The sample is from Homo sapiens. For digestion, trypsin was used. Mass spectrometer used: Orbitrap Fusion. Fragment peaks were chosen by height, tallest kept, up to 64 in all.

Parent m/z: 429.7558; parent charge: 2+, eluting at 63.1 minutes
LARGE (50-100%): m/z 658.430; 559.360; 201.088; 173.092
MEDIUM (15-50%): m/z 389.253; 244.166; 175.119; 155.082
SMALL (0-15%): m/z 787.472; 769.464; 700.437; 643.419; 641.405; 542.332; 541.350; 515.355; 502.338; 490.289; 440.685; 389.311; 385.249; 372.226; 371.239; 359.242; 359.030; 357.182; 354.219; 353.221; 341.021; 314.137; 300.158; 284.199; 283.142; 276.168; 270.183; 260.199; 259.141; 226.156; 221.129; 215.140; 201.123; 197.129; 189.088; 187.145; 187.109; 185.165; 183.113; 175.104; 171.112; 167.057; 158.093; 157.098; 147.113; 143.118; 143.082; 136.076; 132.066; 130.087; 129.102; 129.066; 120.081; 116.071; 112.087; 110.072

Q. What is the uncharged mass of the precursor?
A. The calculation (m/z − 1.00728) × 2 returns 857.497 Da.

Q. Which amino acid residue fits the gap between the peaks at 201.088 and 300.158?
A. Subtraction gives 99.070, which matches the residue mass of valine (V) (99.068).

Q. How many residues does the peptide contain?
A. 8 residues in total.

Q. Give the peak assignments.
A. 175.119 is y1 +R, 276.168 is y2 +T, 389.253 is y3 +L, 502.338 is y4 +I, 559.360 is y5 +G, 658.430 is y6 +V, 787.472 is y7 +E, 201.088 is b2 +AE, 300.158 is b3 +V, 357.182 is b4 +G, 158.093 is y1-NH3, 259.141 is y2-NH3, 371.239 is y3-H2O, 372.226 is y3-NH3, 541.350 is y5-H2O, 542.332 is y5-NH3, 641.405 is y6-NH3, 769.464 is y7-H2O, 173.092 is a2, 129.102 is int. VG-CO, 143.118 is int. GI-CO, 157.098 is int. VG, 171.112 is int. GI, 187.145 is int. LT-CO, 197.129 is int. LT-H2O, 215.140 is int. LT, 270.183 is int. VGI, 284.199 is int. GIL, 385.249 is int. GILT, 112.087 is imm R-NH3

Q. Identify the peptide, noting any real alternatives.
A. AEVGILTR
Confidence: 98%

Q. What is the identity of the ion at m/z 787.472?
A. The peak at m/z 787.472 is assigned to y7, which represents the last 7 residues (EVGILTR), charge 1+.